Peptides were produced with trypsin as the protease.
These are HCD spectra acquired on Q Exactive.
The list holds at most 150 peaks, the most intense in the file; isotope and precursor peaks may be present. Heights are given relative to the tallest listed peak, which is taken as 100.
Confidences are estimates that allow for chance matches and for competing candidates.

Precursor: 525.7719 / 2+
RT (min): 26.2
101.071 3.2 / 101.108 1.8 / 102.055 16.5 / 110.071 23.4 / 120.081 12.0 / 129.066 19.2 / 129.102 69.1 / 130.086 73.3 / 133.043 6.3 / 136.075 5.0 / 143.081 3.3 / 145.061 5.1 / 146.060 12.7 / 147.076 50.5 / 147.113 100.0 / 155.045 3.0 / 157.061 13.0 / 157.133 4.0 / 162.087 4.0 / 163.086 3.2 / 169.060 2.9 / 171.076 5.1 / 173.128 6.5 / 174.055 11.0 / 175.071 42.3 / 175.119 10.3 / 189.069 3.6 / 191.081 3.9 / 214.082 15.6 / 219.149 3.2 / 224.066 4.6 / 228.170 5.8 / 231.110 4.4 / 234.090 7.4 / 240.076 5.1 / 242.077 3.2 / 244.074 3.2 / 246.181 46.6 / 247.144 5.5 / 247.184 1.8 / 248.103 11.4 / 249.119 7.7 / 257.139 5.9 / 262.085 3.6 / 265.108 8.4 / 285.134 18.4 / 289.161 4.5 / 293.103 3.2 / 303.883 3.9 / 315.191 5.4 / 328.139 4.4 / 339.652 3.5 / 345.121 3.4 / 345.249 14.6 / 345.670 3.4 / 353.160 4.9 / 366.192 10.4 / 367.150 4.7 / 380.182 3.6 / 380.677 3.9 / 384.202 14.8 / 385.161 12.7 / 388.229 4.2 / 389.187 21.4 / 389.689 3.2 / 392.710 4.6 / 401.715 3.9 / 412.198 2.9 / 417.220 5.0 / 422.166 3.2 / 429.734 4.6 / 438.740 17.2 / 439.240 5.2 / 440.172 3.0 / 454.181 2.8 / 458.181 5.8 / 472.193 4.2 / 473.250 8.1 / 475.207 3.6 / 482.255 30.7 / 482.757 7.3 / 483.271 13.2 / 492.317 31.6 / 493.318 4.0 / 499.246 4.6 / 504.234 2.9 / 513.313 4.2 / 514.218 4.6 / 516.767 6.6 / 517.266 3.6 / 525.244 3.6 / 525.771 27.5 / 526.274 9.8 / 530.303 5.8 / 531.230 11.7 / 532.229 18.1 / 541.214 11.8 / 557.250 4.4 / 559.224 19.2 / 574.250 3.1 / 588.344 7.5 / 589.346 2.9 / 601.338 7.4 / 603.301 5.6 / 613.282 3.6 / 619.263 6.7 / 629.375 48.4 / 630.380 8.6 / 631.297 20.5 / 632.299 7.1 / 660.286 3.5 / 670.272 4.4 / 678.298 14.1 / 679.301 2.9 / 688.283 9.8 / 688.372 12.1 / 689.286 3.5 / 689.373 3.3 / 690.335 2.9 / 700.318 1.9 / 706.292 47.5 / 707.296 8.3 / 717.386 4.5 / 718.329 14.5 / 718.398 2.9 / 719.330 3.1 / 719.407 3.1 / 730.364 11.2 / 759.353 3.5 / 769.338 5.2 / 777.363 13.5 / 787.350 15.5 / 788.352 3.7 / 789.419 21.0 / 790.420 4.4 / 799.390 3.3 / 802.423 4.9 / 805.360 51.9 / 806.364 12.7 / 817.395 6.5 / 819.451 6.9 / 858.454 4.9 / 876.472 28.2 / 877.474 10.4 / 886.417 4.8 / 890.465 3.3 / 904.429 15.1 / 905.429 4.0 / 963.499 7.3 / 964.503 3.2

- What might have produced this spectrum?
  SSGW(+3.99)HFVVK
Chance of being right: 90%

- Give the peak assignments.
  101.11 -> immonium K; 110.07 -> immonium H; 120.08 -> immonium F; 129.10 -> y1-H2O+; 130.09 -> y1-NH3+; 145.06 -> int SG; 147.08 -> a2+; 147.11 -> y1+; 157.06 -> b2-H2O+; 175.07 -> b2+; 214.08 -> b3-H2O+; 219.15 -> int FV-CO; 228.17 -> y2-H2O+; 246.18 -> y2+; 247.14 -> int FV; 247.18 -> y2+ M+1; 248.10 -> int GW(+3.99); 257.14 -> int HF-CO; 285.13 -> int HF; 315.19 -> y5++; 328.14 -> int W(+3.99)H; 345.25 -> y3+; 384.20 -> int HFV; 385.16 -> int GW(+3.99)H; 401.72 -> y6-NH3++; 422.17 -> b4+; 438.74 -> y7++; 439.24 -> y7++ M+1; 472.19 -> int SGW(+3.99)H; 473.25 -> y8-H2O++; 475.21 -> int W(+3.99)HF; 482.26 -> y8++; 482.76 -> y8++ M+1; 483.27 -> int HFVV; 492.32 -> y4+; 493.32 -> y4+ M+1; 516.77 -> precursor-H2O++; 517.27 -> precursor-H2O++ M+1; 525.77 -> precursor++; 526.27 -> precursor++ M+1; 531.23 -> a5+; 532.23 -> int GW(+3.99)HF; 541.21 -> b5-H2O+; 559.22 -> b5+; 629.38 -> y5+; 630.38 -> y5+ M+1; 678.30 -> a6+; 679.30 -> a6+ M+1; 688.28 -> b6-H2O+; 689.29 -> b6-H2O+ M+1; 706.29 -> b6+; 707.30 -> b6+ M+1; 777.36 -> a7+; 787.35 -> b7-H2O+; 788.35 -> b7-H2O+ M+1; 802.42 -> y6-NH3+; 805.36 -> b7+; 806.36 -> b7+ M+1; 819.45 -> y6+; 876.47 -> y7+; 877.47 -> y7+ M+1; 886.42 -> b8-H2O+; 904.43 -> b8+; 905.43 -> b8+ M+1; 963.50 -> y8+; 964.50 -> y8+ M+1

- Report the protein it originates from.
  Complement component C7 (C7, P10643), residues 339 to 347.